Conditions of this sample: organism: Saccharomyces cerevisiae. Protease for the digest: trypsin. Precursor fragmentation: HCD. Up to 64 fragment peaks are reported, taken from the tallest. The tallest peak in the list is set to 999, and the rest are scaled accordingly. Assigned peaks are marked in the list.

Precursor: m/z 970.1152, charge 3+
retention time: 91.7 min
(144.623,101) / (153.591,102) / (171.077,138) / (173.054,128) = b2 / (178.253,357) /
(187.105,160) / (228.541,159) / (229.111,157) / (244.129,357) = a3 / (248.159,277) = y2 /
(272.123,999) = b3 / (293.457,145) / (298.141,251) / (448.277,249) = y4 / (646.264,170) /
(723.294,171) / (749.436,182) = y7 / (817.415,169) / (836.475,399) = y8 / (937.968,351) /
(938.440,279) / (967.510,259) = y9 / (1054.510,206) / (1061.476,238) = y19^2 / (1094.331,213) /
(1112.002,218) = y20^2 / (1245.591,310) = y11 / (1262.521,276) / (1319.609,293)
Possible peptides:
* DGVLDSVTDQDSKDSTYS[+27.9949]MSSTLSLTK (prob. 30%)